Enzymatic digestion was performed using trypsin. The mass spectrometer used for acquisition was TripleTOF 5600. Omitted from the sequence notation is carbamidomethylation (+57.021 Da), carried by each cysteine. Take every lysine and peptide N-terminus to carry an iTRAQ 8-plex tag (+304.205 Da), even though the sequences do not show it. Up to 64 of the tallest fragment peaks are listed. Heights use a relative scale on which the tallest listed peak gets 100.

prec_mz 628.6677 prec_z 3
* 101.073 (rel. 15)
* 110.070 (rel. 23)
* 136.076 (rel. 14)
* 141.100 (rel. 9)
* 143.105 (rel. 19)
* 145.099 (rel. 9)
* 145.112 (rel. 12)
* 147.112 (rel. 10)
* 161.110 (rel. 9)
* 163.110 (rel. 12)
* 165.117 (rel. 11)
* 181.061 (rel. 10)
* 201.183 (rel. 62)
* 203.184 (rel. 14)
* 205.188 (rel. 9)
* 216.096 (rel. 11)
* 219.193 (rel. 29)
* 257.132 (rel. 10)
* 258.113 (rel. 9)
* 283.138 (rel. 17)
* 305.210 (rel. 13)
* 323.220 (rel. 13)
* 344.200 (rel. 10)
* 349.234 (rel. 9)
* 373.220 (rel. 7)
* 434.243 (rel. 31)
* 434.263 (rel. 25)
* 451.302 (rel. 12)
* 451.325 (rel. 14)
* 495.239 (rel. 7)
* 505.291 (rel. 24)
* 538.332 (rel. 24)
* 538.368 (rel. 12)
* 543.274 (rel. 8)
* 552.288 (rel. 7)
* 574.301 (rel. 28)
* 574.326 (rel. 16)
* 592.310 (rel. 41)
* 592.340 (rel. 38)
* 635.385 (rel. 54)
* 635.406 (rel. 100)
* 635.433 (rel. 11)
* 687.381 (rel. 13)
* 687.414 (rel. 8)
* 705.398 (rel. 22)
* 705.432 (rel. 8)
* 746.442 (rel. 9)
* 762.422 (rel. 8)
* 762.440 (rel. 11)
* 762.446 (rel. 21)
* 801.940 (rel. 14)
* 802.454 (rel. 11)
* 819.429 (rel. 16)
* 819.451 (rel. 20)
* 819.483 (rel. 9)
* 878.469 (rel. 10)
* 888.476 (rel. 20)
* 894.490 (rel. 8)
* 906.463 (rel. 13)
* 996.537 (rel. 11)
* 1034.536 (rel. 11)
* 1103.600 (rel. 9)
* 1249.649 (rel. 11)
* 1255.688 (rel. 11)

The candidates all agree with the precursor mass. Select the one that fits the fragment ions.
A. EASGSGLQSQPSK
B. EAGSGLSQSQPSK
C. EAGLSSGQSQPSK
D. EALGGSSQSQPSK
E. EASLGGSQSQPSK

EASLGGSQSQPSK, listed as E. The b and y ions that match come to 6 for A, 7 for B, 7 for C, 7 for D and 9 for E.

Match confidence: 99%
Annotation:
intact tag 305.210
b1 434.263
y1 451.325
b2 505.291
y3 635.406
b4 705.398
y4-NH3 746.442
b5 762.422
b6 819.451
b7-H2O 888.476
b8 1034.536
b10 1249.649